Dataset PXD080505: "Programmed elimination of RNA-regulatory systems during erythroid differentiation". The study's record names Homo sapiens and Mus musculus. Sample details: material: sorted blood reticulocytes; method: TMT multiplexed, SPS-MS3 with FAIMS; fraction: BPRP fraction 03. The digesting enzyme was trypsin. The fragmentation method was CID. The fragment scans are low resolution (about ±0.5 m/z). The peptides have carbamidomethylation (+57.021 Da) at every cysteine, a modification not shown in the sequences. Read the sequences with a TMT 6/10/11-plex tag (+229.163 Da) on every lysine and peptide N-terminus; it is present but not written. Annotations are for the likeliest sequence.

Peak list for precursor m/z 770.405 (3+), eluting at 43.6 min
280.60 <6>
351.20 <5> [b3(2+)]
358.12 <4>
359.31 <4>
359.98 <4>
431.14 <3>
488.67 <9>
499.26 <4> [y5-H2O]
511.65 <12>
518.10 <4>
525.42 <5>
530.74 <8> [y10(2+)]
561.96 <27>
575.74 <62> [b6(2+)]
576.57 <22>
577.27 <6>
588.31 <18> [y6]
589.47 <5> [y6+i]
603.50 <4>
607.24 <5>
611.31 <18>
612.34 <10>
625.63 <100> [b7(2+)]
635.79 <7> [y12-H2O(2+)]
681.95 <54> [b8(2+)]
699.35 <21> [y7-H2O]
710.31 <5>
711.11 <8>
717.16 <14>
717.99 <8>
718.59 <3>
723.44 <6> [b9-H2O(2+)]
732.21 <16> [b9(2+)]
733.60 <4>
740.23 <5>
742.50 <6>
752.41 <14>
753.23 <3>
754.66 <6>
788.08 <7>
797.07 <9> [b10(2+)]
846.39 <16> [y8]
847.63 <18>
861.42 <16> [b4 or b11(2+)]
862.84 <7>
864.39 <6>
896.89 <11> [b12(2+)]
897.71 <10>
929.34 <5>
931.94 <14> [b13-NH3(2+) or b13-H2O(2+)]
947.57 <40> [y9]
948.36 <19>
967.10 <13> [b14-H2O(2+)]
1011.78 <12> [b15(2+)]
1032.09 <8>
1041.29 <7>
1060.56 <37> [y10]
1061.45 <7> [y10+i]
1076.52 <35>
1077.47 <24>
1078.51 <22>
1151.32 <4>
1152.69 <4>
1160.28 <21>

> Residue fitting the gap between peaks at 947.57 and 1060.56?
The distance between the peaks is 112.99, which fits the residue mass of leucine or isoleucine (L/I), 113.08.

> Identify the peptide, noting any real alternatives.
KGGCCEVITEEASAALR
Est. probability: 99%